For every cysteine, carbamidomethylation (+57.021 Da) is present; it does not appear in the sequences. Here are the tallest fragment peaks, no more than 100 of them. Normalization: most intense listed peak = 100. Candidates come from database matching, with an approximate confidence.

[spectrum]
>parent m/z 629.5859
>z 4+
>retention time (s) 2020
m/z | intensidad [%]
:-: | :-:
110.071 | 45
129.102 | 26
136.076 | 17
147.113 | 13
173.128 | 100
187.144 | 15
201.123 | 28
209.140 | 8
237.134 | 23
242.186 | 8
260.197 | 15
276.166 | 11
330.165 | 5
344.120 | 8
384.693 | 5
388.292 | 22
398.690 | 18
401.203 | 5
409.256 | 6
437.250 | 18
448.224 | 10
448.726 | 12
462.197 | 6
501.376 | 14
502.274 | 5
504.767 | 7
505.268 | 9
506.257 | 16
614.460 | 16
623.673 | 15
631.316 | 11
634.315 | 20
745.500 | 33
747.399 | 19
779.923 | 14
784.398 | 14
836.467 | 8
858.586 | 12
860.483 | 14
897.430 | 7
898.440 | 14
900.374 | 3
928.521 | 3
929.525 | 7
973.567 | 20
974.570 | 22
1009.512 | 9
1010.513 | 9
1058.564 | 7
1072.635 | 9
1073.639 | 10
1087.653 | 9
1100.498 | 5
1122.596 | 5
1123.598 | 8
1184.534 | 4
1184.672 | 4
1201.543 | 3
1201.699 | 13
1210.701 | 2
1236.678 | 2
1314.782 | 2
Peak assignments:
y1 +K: 147.113
y2 +L: 260.197
y3 +K: 388.292
y4 +I: 501.376
y5 +L: 614.460
y6 +M: 745.500
y7 +I: 858.586
y9 +ND: 1087.653
y10 +N: 1201.699
y11 +L: 1314.782
b2 +SI: 201.123
b4 +VH: 437.250
b7 +PSY: 784.398
b8 +N: 898.440
b10 +SN(deam): 1100.498
b11 +T: 1201.543
y1-H2O: 129.102
y2-H2O: 242.186
y10-NH3: 1184.672
a2: 173.128
a4: 409.256
VH-CO internal: 209.140
VH internal: 237.134
N(deam)TL internal: 330.165
NND internal: 344.120
PSYN internal: 462.197
immonium H: 110.071
immonium Y: 136.076
Suggested sequence: SIVHPSYNSN(deam)TLNNDIMLIKLK (80%) or SIVHPSYN(deam)SNTLNNDIMLIKLK (15%)
The doubt is over which residue is modified.
Source protein: Serine protease 1 (PRSS1, P00760)
Residues: 93-114
Taxon: Bos taurus

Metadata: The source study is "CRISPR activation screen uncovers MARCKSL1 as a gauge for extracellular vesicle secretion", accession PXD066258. Organism: Homo sapiens. Proteins were subjected to digestion with trypsin. Fragmentation was carried out by HCD.